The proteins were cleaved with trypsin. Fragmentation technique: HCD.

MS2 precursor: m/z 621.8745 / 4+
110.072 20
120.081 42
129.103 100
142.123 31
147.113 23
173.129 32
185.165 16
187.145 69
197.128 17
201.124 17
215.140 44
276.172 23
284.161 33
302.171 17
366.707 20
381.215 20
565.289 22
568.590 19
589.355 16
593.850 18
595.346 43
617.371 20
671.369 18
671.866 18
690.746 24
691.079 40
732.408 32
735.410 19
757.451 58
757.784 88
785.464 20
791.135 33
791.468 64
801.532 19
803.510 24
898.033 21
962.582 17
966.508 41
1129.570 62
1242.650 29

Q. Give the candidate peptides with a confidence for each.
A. LTSLFKLIVKVIYSFHTLSFK (0.99)

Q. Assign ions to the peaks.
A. 110.072 is imm(H); 120.081 is imm(F); 129.103 is y1-H2O; 147.113 is y1; 173.129 is internal SL-CO; 187.145 is a2; 197.128 is b2-H2O; 201.124 is internal SL; 215.140 is b2; 276.172 is y2-H2O; 284.161 is b3-H2O; 302.171 is b3; 366.707 is y6^2+; 381.215 is y3; 565.289 is y9^2+; 595.346 is y5; 617.371 is precursor-H2O^4+; 671.369 is y11^2+; 671.866 is y11^2+ isotope; 690.746 is y17^3+; 691.079 is y17^3+ isotope; 732.408 is y6; 735.410 is y12^2+; 757.451 is y19^3+; 757.784 is y19^3+ isotope; 791.135 is y20^3+; 791.468 is y20^3+ isotope; 803.510 is b7; 898.033 is y15^2+; 966.508 is y8; 1129.570 is y9; 1242.650 is y10

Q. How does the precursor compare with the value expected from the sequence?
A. Theory gives m/z 621.8712; the error is then +5.3 ppm.

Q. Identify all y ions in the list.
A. y1, y3, y5, y6, y8, y9, y10, y11, y12, y15, y17, y19 and y20.

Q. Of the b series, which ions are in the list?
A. b2, b3 and b7.

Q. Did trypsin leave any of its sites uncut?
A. The chain stayed uncut after K6 and K10, which makes 2.